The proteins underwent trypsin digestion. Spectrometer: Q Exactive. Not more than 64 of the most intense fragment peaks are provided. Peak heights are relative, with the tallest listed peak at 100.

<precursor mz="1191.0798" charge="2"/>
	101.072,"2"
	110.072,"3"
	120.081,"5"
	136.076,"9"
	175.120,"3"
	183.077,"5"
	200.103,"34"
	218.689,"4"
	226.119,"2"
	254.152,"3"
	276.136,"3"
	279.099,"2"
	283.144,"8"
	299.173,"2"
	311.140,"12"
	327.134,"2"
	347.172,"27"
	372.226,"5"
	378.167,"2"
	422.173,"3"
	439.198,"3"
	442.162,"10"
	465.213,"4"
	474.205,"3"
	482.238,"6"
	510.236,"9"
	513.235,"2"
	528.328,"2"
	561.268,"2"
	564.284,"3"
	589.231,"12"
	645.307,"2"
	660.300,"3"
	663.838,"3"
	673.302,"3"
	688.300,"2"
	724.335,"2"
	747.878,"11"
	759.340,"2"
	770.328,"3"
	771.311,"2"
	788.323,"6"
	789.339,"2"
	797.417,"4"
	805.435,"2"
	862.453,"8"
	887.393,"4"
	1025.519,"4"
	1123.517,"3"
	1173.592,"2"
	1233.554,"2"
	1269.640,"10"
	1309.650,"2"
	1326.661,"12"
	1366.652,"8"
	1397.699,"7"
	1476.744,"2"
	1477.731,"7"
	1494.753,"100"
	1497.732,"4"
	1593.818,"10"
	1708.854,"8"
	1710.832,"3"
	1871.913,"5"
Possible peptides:
1. AQFYYDVPAGPFYGYNRPGAK | secure
Formula: C114H153N27O30 | Mass error: +7.3 ppm | Backbone bonds with an ion: 14 of 20 | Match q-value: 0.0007 | Measured neutral mass: 2380.145 Da | Residues whose order the peaks leave open: A1-Q2, P11-F12, Y15-N16, P18-K21
Ion assignments: 372.226 (y_4) | 528.328 (y_5 +R) | 805.435 (y_7 +YN) | 862.453 (y_8 +G) | 1025.519 (y_9 +Y) | 1269.640 (y_11 +PF) | 1326.661 (y_12 +G) | 663.838 (y_12++) | 1397.699 (y_13 +A) | 1494.753 (y_14 +P) | 747.878 (y_14++) | 1593.818 (y_15 +V) | 797.417 (y_15++) | 1708.854 (y_16 +D) | 1871.913 (y_17 +Y) | 200.103 (b_2 +AQ) | 347.172 (b_3 +F) | 510.236 (b_4 +Y) | 673.302 (b_5 +Y) | 788.323 (b_6 +D) | 887.393 (b_7 +V) | 1477.731 (y_14-NH3) | 183.077 (b_2-NH3) | 482.238 (a_4) | 645.307 (a_5) | 226.119 (PAG internal) | 276.136 (QF internal) | 279.099 (YD internal) | 283.144 (FY-CO internal) | 311.140 (FY internal) | 327.134 (YY internal) | 378.167 (YDV internal) | 439.198 (QFY internal) | 442.162 (YYD internal) | 465.213 (GPFY internal) | 474.205 (FYY internal) | 589.231 (FYYD internal) | 101.072 (imm(Q)) | 120.081 (imm(F)) | 136.076 (imm(Y))